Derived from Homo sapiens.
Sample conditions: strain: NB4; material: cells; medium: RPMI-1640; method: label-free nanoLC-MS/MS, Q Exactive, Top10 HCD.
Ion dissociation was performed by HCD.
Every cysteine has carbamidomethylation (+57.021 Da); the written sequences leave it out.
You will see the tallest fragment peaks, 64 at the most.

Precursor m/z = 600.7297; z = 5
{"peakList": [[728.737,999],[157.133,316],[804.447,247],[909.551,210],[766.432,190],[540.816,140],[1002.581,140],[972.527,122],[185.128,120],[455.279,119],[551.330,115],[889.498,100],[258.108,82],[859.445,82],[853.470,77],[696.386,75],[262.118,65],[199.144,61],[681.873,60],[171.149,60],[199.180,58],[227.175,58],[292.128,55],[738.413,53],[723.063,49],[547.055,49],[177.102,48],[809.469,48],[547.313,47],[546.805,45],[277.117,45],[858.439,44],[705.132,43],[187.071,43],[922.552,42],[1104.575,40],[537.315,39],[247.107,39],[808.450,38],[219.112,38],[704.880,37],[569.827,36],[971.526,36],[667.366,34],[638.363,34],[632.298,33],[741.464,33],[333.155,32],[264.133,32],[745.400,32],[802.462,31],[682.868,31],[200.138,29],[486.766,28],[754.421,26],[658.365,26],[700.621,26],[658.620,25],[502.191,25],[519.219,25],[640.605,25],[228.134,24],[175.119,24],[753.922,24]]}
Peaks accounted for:
175.119,y1+ +R
540.816,y10++
753.922,y14++
638.363,y17+++ +HLR
696.386,y19+++ +SS
728.737,y20+++ +P
766.432,y21+++ +L
804.447,y22+++ +N
853.470,y23+++ +F
185.128,b2+ +AI
157.133,a2+
187.071,int AD
200.138,int NL-CO
219.112,int AF
228.134,int NL
258.108,int ADA
262.118,int FN
333.155,int AFN
754.421,y14++ M+1
Possible sequences:
* AIADAFNLPSSHLRPITDSPVLGAQRPR (0.90)
Modifications: none | Elemental formula: C132H215N41O39 | Calculated mass: 2998.6101 Da | Bonds covered: 10 of 27 | Source protein: Methionine adenosyltransferase 2 subunit beta (MAT2B, Q9NZL9) | Observed mass: 2998.612 Da | Order not fixed by the main ion series: A1-I2, A3-A5, H12-R14, P15-D18, S19-P27